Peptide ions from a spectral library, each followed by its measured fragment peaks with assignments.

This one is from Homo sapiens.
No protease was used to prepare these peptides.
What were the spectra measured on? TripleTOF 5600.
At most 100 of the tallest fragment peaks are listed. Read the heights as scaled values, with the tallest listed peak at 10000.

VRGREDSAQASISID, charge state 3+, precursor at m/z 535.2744
(110.072) 141, (116.035) 135 "y1-H2O", (129.104) 142, (134.045) 588 "y1", (136.076) 173, (173.127) 641 "int SI-CO",
(199.183) 272, (201.123) 580 "int SI", (239.150) 214 "b2-NH3", (247.129) 796 "y2", (270.143) 264, (334.162) 244 "y3",
(338.140) 106, (453.349) 130, (469.297) 172 "b4", (564.308) 132, (570.276) 587 "b11-H2O(2+)", (579.781) 254,
(611.292) 100, (626.322) 119, (636.318) 214, (657.354) 282, (679.388) 324, (696.345) 207 "b6-NH3",
(696.368) 140, (713.362) 1188 "b6", (713.382) 279, (716.294) 114, (716.357) 104 "y7-NH3", (721.894) 251,
(735.873) 331 "b14(2+)", (765.367) 126, (783.365) 238, (783.379) 148 "b7-NH3", (783.394) 179, (783.415) 107,
(800.414) 182 "b7", (826.414) 172, (826.429) 114, (826.445) 100, (843.442) 265 "a8", (854.395) 207,
(854.421) 440 "b8-NH3", (854.442) 286, (871.443) 559 "b8", (871.461) 176, (888.462) 317, (888.495) 139,
(954.467) 140, (971.497) 511, (971.526) 224, (982.472) 388 "b9-NH3", (982.491) 163, (999.532) 1595,
(1042.547) 722, (1053.537) 238, (1112.581) 209, (1122.520) 113, (1129.581) 798, (1139.561) 1609 "b11-H2O",
(1139.591) 269, (1157.562) 3699 "b11", (1195.663) 147, (1219.620) 112, (1224.658) 152, (1242.662) 1004 "a12",
(1242.716) 100, (1251.603) 269, (1252.606) 380, (1270.655) 2383 "b12", (1321.643) 186, (1327.676) 575,
(1329.700) 676, (1339.678) 10000 "b13-H2O", (1357.694) 6851 "b13", (1376.684) 378, (1452.784) 1224 "b14-H2O", (1470.766) 2048 "b14",
(1585.811) 288, (1585.862) 322, (1602.734) 407
Assignment confidence: high, 99%

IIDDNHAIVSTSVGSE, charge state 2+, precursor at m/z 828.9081
(138.054) 1344, (148.058) 2981 "y1", (148.065) 2529, (199.181) 3550 "a2", (227.179) 1204 "b2", (235.080) 1181,
(235.091) 2720 "y2", (235.099) 1766, (240.136) 1198, (244.131) 1236 "int SVG", (257.204) 1416, (258.105) 1238,
(272.169) 2318, (274.099) 1683, (274.106) 1650 "y3-H2O", (274.120) 1245, (292.113) 1575 "y3", (292.120) 1971,
(373.179) 1227 "y4-H2O", (391.181) 2705 "y4", (451.230) 1132, (478.201) 1530, (525.207) 1349, (553.193) 1929,
(553.206) 2988, (579.265) 1124 "y6", (595.252) 1122, (638.291) 1278, (666.276) 2147, (666.295) 4717 "y7",
(666.318) 1743, (680.332) 1890 "a6", (680.345) 1211, (708.313) 1636, (708.327) 2454 "b6", (708.341) 2039,
(708.353) 2603, (751.384) 3040, (761.337) 1273, (765.335) 1254, (765.359) 2556 "y8", (765.373) 2820,
(765.389) 1179, (779.356) 6978, (779.371) 5669 "b7", (779.386) 9263, (779.401) 3489, (779.414) 2092,
(808.040) 1117, (838.420) 1155, (892.421) 3328, (892.439) 8828, (892.453) 10000 "b8", (892.468) 5063,
(892.490) 2581, (912.494) 1124, (979.522) 1194, (991.468) 1698, (991.501) 4431, (991.523) 8555 "b9",
(991.540) 6934, (991.557) 3257, (991.590) 1462, (1004.478) 1211, (1060.524) 2632, (1060.540) 1918 "b10-H2O",
(1060.564) 1697, (1078.529) 1387, (1078.566) 2296 "b10", (1117.521) 2083, (1143.565) 1746, (1143.589) 1355,
(1161.574) 1693 "b11-H2O", (1161.622) 1361, (1179.589) 1176 "b11", (1211.548) 1470, (1230.617) 2496, (1230.632) 1400,
(1230.658) 1230, (1248.578) 1299, (1248.599) 5518, (1248.613) 2365, (1248.620) 2104 "b12-H2O", (1248.667) 2209,
(1248.679) 1267, (1266.611) 2869, (1266.638) 2385 "b12", (1266.663) 2057, (1331.494) 1185, (1347.647) 1373,
(1347.687) 4160 "b13-H2O", (1347.708) 3213, (1347.737) 2389, (1422.710) 1746, (1422.728) 1127 "b14", (1430.614) 1290 "y14",
(1656.775) 6279, (1656.795) 4307, (1656.807) 7100 "prec", (1656.845) 3982
Assignment confidence: high, 99%

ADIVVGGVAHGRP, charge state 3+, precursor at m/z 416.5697
(110.072) 304 "Imm-H", (129.103) 167, (141.066) 636, (159.077) 556 "a2", (171.149) 790 "int VV-CO", (185.165) 816 "int IV-CO",
(187.071) 1021 "b2", (195.086) 102, (197.103) 166, (199.144) 345 "int VV", (201.123) 703 "int DI-CO", (209.103) 324 "int AH",
(213.160) 709 "int IV", (229.118) 614 "int DI", (232.139) 148, (254.151) 456, (257.161) 114, (272.162) 654 "a3",
(285.158) 209 "int GGVA", (285.192) 595, (300.156) 2377 "b3", (313.188) 593 "int VVGG", (318.684) 123 "y6(2+)", (328.188) 319 "int DIV",
(329.195) 1674 "y3", (334.163) 281, (351.191) 175 "int HGR", (353.220) 675, (356.229) 113, (369.200) 279,
(371.229) 385 "a4", (381.214) 363 "b4-H2O", (384.225) 189, (384.261) 142, (394.220) 352, (399.225) 1157 "b4",
(405.201) 256, (422.224) 572, (427.230) 1042, (440.239) 349, (449.230) 240 "y4-NH3", (466.256) 2808 "y4",
(470.296) 110 "a5", (479.238) 149, (493.296) 106, (498.294) 417 "b5", (502.253) 177, (520.267) 128 "y5-NH3",
(521.287) 344, (537.293) 4058 "y5", (593.319) 134, (617.329) 122, (618.295) 122, (618.317) 265,
(620.361) 105, (635.326) 184, (635.347) 293, (636.360) 473 "y6", (653.353) 506, (693.383) 1533 "y7",
(733.370) 253 "y8-NH3", (733.392) 172, (734.402) 207, (750.403) 10000 "y8", (831.383) 181, (846.779) 137,
(849.475) 9409 "y9", (948.535) 6177 "y10", (948.559) 157, (1061.626) 4092 "y11", (1176.656) 804 "y12", (1229.686) 166,
(1247.692) 4221 "prec"
Assignment confidence: high, 99%